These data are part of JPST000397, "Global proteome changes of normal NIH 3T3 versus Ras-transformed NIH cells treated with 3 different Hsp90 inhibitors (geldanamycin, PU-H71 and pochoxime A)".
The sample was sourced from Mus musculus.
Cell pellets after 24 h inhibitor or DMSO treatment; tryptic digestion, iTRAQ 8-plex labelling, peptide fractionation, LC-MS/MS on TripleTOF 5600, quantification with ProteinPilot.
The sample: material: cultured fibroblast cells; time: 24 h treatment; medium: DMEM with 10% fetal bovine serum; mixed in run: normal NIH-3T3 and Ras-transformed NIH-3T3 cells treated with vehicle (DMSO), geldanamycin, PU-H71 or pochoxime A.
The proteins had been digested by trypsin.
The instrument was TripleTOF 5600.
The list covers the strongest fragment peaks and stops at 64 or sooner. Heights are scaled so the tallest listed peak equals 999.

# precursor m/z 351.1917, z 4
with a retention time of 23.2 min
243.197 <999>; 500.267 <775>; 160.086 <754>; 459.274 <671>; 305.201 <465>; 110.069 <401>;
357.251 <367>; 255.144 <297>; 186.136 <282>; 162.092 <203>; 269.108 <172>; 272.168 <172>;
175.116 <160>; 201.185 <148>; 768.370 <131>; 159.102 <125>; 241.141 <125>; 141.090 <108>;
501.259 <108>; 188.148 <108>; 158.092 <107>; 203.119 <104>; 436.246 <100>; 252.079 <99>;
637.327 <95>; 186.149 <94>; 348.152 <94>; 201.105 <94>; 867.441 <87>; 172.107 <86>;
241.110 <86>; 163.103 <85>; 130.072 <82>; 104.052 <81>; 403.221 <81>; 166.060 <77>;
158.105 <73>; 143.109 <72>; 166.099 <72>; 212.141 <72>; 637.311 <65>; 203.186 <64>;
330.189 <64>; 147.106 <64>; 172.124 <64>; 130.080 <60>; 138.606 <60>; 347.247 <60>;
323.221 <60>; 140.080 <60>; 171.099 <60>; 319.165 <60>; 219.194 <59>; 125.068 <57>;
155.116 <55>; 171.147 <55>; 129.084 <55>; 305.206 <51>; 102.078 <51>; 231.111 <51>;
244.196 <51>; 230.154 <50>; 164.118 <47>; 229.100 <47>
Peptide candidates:
* (itraq8)-MVVMHPMPR	very high
Monoisotopic mass: 1400.7398 Da
Share of listed intensity explained: 25%
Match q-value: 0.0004
Species: Mus musculus
Order taken from the database: P6-M7
Peak labels:
243.197 <999> [?]; 500.267 <775> [y4]; 160.086 <754> [?]; 459.274 <671> [?]; 305.201 <465> [?]; 110.069 <401> [imm(H)];
357.251 <367> [?]; 255.144 <297> [y2-17]; 186.136 <282> [?]; 162.092 <203> [?]; 269.108 <172> [?]; 272.168 <172> [y2];
175.116 <160> [y1]; 201.185 <148> [?]; 768.370 <131> [y6]; 159.102 <125> [?]; 241.141 <125> [?]; 141.090 <108> [?];
501.259 <108> [?]; 188.148 <108> [?]; 158.092 <107> [y1-17]; 203.119 <104> [?]; 436.246 <100> [b1]; 252.079 <99> [?];
637.327 <95> [y5]; 186.149 <94> [?]; 348.152 <94> [?]; 201.105 <94> [?]; 867.441 <87> [y7]; 172.107 <86> [?];
241.110 <86> [?]; 163.103 <85> [?]; 130.072 <82> [?]; 104.052 <81> [imm(M)]; 403.221 <81> [?]; 166.060 <77> [?];
158.105 <73> [?]; 143.109 <72> [?]; 166.099 <72> [?]; 212.141 <72> [?]; 637.311 <65> [?]; 203.186 <64> [?];
330.189 <64> [?]; 147.106 <64> [?]; 172.124 <64> [?]; 130.080 <60> [?]; 138.606 <60> [?]; 347.247 <60> [?];
323.221 <60> [?]; 140.080 <60> [?]; 171.099 <60> [?]; 319.165 <60> [y5^2]; 219.194 <59> [?]; 125.068 <57> [?];
155.116 <55> [?]; 171.147 <55> [?]; 129.084 <55> [?]; 305.206 <51> [?]; 102.078 <51> [?]; 231.111 <51> [?];
244.196 <51> [?]; 230.154 <50> [?]; 164.118 <47> [?]; 229.100 <47> [?]